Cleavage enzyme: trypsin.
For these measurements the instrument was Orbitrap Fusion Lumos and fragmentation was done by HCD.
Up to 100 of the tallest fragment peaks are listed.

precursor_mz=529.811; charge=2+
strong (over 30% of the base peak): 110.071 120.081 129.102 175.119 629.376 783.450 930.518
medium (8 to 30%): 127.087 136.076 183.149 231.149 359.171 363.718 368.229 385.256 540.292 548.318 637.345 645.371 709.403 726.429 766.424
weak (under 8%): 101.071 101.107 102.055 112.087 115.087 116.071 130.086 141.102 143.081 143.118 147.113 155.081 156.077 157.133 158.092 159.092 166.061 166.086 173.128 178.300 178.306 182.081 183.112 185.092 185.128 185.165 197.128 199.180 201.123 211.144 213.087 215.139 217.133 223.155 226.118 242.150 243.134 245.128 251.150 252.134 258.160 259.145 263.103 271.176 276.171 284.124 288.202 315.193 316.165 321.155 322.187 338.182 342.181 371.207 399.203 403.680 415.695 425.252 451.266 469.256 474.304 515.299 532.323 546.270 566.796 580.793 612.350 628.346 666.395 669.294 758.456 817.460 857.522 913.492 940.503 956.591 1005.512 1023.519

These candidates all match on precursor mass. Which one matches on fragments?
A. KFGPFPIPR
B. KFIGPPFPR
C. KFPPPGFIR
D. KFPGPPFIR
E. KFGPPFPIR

Chosen: E (KFGPPFPIR). Ion types: b and y; matched: 9 for A, 4 for B, 5 for C, 8 for D and 11 for E.

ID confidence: 99%
Explained peaks: {"101.107": "a1", "112.087": "imm R-17", "120.081": "imm F", "127.087": "internal GP-28", "155.081": "internal GP", "158.092": "y1-17", "175.119": "y1", "183.149": "internal PI-28", "211.144": "internal PI", "217.133": "internal PF-28", "245.128": "internal PF", "252.134": "internal GPP", "258.160": "b2-18", "259.145": "b2-17", "271.176": "y2-17", "276.171": "b2", "288.202": "y2", "315.193": "y5(2+)", "316.165": "b3-17", "342.181": "internal PPF", "363.718": "y6(2+)", "368.229": "y3-17", "385.256": "y3", "399.203": "internal FGPP", "515.299": "y4-17", "532.323": "y4", "612.350": "y5-17", "629.376": "y5", "709.403": "y6-17", "726.429": "y6", "766.424": "y7-17", "783.450": "y7", "913.492": "y8-17", "930.518": "y8"}